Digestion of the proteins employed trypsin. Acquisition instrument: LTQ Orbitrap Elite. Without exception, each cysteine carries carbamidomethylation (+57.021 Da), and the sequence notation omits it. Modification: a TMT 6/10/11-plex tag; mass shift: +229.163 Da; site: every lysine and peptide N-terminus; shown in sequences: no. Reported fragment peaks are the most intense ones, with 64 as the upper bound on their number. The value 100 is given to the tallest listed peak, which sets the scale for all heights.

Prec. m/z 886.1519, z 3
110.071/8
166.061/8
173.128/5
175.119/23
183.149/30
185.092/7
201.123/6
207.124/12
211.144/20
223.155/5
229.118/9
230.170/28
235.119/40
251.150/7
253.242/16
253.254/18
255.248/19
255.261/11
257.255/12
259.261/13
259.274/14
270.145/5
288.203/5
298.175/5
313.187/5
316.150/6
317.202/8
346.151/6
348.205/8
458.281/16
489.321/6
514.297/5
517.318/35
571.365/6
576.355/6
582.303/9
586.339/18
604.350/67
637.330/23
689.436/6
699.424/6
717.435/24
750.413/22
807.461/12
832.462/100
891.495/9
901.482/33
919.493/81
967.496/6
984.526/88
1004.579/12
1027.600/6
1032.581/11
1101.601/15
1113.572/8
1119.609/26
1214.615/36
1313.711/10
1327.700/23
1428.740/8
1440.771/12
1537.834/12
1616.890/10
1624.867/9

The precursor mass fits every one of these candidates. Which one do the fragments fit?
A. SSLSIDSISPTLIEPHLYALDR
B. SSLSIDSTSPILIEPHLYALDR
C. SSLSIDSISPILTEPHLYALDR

C = SSLSIDSISPILTEPHLYALDR.

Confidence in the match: very high
Assignments: y1 175.12 | y5 637.33 | y6 750.41 | y8 984.53 | y9 1113.57 | y10 1214.62 | y11 1327.70 | y12 1440.77 | y13 1537.83 | y14 1624.87 | b1 317.20 | b3 517.32 | b4 604.35 | b5 717.44 | b6 832.46 | b7 919.49 | b8 1032.58 | b9 1119.61 | y8-NH3 967.50 | b4-H2O 586.34 | b5-H2O 699.42 | b7-H2O 901.48 | b9-H2O 1101.60 | a3 489.32 | a4 576.36 | a5 689.44 | a7 891.50 | a8 1004.58 | int SL-CO 173.13 | int PI-CO 183.15 | int SP 185.09 | int SL 201.12 | int PH-CO 207.12 | int PI 211.14 | int HL-CO 223.16 | int ID 229.12 | int PH 235.12 | int HL 251.15 | int ISP 298.18 | int SID 316.15 | int PHL 348.21 | int PHLYA 582.30 | imm. H 110.07 | whole tag 230.17